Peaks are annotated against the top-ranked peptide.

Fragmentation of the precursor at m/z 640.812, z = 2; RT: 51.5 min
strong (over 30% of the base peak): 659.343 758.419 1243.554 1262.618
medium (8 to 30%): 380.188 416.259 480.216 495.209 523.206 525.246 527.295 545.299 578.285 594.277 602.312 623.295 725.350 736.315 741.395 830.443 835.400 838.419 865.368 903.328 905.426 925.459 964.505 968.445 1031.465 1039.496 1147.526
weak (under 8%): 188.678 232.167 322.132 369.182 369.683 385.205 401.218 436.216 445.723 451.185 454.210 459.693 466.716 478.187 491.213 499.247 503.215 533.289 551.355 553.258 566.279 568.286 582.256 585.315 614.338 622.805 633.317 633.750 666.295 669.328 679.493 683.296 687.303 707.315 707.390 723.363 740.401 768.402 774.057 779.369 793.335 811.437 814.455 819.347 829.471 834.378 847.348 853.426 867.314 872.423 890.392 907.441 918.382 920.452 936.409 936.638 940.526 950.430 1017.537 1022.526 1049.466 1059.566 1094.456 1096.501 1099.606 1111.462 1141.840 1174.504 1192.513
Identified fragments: 416.259: y4+; 495.209: a5+; 523.206: b5+; 525.246: y11-H2O++; 527.295: y5-H2O+; 545.299: y5+; 602.312: y6+; 659.343: y7+; 736.315: b8+; 740.401: y8-H2O+; 741.395: y8-NH3+; 758.419: y8+; 811.437: y9-H2O+; 847.348: b9-H2O+; 865.368: b9+; 918.382: b10-H2O+; 936.409: b10+; 950.430: y10-H2O+; 968.445: y10+; 1031.465: b11-H2O+; 1049.466: b11+
ID: VNVDAVGGEALGR + an aluminium ion in place of three protons (+23.958 Da) (site open)
How sure: 90%
Alternative assignments: none found
Source protein: Hemoglobin subunit delta (HBD, P02042); Protein positions: 19-31; Taxon: Homo sapiens; Observed mass: 1279.609 Da

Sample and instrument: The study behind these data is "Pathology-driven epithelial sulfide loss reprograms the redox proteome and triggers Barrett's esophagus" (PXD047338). Species sampled: Homo sapiens. Biopsies lysed in HEN buffer with NBF-Cl; persulfidated proteins enriched (dimedone-based switch) or total proteome after methanol/chloroform precipitation; trypsin digestion, HLB desalting; nanoLC C18 gradient, timsTOF Pro 2 PASEF DDA; PEAKS Online. Experimental condition: material: esophageal biopsy. Proteins were proteolysed with trypsin. Mass spectrometer: timsTOF Pro 2.